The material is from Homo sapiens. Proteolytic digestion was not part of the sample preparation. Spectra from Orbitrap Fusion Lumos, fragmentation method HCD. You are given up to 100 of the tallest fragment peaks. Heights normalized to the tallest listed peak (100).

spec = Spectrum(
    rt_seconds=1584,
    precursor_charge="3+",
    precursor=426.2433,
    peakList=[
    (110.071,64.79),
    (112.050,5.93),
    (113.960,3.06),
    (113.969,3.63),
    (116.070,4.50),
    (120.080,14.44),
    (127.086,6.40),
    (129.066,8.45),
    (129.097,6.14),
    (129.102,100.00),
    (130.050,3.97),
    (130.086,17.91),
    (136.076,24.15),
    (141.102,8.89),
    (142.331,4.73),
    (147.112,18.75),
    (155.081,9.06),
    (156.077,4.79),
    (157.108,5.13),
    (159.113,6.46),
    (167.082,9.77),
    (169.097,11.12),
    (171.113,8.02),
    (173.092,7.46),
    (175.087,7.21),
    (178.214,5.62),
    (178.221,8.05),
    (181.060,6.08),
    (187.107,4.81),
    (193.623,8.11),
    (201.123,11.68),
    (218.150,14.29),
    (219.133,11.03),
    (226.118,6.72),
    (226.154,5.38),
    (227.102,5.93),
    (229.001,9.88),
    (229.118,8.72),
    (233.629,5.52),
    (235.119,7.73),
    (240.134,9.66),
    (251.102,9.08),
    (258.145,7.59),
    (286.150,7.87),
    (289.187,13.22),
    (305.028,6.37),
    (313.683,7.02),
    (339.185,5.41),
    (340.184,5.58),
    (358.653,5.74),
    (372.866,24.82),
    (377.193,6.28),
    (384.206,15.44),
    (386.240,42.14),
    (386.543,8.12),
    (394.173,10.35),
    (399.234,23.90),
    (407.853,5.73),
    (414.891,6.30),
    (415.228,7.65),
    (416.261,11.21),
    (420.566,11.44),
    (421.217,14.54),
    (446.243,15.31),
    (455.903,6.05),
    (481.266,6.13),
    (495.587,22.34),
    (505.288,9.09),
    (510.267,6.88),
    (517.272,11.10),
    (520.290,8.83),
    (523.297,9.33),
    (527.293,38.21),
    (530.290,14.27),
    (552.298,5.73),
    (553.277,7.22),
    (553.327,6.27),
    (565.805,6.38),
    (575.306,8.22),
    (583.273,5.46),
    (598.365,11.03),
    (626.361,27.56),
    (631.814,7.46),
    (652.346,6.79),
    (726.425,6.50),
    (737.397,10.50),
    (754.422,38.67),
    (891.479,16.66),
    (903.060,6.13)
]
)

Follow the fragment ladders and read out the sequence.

Neutral precursor mass: 1275.708 Da, from m/z 426.2433 at charge 3+.

Take water plus a proton (19.018) as the start and read the y series from the C-terminus:
y1 147.112: +128.094 = K
y2 218.150: +71.038 = A
y3 289.187: +71.037 = A
y4 386.240: +97.053 = P
y5 523.297: +137.057 = H
End of the y ladder to MH+: 753.42 = an unread stretch

b series, read from the N-terminus, beginning at a proton (1.007):
b2 286.150: +285.143 = tentatively E + R, or V + W, order unknown
b3 399.234: +113.084 = L/I
b4 527.293: +128.059 = Q
b5 626.361: +99.068 = V
b6 754.422: +128.061 = Q
b7 891.479: +137.057 = H

What the steps support is [285.143 Da]LQVQHPAAK; they leave the rest open. I and L are not distinguished.

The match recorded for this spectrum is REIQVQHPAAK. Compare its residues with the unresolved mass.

RE accounts for the 285.143 gap (calc. 285.144).
Total: 1275.705 Da calculated, 1275.708 Da from the precursor.

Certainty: firm
Fragment annotation:
- 110.071: H immonium
- 129.102: y1-H2O
- 130.086: y1-NH3
- 141.102: int. PA-CO
- 147.112: y1
- 169.097: int. PA
- 193.623: y4²⁺
- 201.123: y2-NH3
- 218.150: y2
- 235.119: int. HP
- 240.134: int. PAA
- 286.150: b2
- 289.187: y3
- 313.683: b5²⁺
- 377.193: int. HPAA
- 386.240: y4
- 399.234: b3
- 420.566: p-NH3³⁺
- 446.243: b7²⁺
- 510.267: b4-NH3
- 523.297: y5
- 527.293: b4
- 530.290: b9²⁺
- 552.298: y10-NH3²⁺
- 565.805: b10²⁺
- 598.365: a5
- 626.361: b5
- 726.425: a6
- 737.397: b6-NH3
- 754.422: b6
- 891.479: b7